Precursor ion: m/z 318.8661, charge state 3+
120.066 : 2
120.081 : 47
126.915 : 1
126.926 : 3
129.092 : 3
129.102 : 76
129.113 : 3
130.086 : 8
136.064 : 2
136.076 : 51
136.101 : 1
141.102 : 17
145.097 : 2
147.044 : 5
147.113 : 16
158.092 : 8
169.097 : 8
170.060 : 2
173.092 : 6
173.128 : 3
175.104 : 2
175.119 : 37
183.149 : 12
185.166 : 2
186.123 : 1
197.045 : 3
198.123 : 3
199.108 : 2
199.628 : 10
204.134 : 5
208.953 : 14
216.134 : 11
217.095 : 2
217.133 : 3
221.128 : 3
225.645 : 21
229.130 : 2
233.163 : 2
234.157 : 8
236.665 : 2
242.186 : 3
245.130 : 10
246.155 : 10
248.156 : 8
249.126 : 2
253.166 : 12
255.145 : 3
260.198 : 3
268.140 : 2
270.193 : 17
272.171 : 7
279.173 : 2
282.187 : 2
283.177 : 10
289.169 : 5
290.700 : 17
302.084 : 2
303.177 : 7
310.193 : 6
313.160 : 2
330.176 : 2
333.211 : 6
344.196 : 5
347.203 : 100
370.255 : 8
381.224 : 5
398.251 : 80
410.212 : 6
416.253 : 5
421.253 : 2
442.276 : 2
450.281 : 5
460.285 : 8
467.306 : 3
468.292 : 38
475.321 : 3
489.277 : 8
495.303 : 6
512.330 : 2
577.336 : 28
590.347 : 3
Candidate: LRQPITAR (prob. 0.99)
Formula: C41H75N15O11 | Calculated mass: 953.5770 Da | Bond coverage: 7 of 7 | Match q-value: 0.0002 | Order not fixed by the main ion series: none
Peak assignments:
| m/z | ion |
|---|---|
| 347.203 | y3 |
| 398.251 | b3 |
| 175.119 | y1 |
| 270.193 | b2 |
| 253.166 | b2-NH3 |
| 199.628 | b3++ |
| 246.155 | y2 |
| 158.092 | y1-NH3 |
| 370.255 | a3 |
| 248.156 | b4++ |
| 460.285 | y4 |
| 495.303 | b4 |
| 381.224 | b3-NH3 |
| 129.113 | imm R |
| 467.306 | a4 |
| 229.130 | y2-NH3 |
| 330.176 | y3-NH3 |
| 442.276 | y4-H2O |
| 421.253 | y7++ |
| 279.173 | y5++ |

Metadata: The digesting enzyme was trypsin. How were the ions fragmented? By HCD.